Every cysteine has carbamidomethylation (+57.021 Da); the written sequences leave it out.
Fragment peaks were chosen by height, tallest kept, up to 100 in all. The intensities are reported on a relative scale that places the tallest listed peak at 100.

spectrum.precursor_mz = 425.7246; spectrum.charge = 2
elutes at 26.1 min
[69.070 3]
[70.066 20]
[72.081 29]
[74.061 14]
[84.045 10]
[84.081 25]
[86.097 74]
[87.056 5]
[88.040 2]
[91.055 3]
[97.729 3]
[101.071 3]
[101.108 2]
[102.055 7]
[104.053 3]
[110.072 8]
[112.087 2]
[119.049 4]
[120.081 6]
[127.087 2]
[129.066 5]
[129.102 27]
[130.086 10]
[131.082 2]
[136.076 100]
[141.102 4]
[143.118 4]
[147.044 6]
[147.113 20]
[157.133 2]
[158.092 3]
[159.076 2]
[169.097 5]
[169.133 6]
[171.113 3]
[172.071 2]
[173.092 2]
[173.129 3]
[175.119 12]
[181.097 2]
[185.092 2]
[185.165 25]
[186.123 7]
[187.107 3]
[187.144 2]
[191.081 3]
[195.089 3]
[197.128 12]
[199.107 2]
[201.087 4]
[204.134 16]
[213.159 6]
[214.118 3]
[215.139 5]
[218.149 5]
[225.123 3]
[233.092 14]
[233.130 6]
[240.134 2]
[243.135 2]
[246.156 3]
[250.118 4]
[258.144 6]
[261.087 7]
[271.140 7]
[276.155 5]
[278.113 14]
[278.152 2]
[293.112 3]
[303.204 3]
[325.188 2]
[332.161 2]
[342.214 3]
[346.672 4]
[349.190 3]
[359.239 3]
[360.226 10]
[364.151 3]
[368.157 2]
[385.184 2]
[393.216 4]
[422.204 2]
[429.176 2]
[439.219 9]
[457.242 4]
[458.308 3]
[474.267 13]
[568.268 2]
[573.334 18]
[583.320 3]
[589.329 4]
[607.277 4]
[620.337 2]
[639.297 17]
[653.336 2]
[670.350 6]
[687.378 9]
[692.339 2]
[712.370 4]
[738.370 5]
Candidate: YNVNGVGK
Match probability: 0.99
Modified residues: none; Chemical formula: C37H59N11O12; Calculated mass: 849.4345 Da; Bond coverage: 7 of 7; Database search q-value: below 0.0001; Order not fixed by the main ion series: none
Peak annotations: 72.081 = imm V, 84.081 = imm K-NH3, 87.056 = imm N, 101.108 = imm K, 129.102 = y1-H2O, 130.086 = y1-NH3, 136.076 = imm Y, 147.113 = y1, 186.123 = y2-H2O, 187.107 = y2-NH3, 204.134 = y2, 214.118 = internal GVG, 250.118 = a2, 261.087 = b2-NH3, 271.140 = internal VNG, 278.113 = b2, 303.204 = y3, 342.214 = y4-H2O, 349.190 = a3, 360.226 = y4, 385.184 = internal NVNG, 457.242 = y5-NH3, 474.267 = y5, 573.334 = y6, 670.350 = y7-NH3, 687.378 = y7

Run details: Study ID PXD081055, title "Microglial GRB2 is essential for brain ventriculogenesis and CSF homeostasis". Species of origin: Mus musculus. Cleavage enzyme: trypsin. Fragment spectra were generated by HCD and measured on Q Exactive Plus.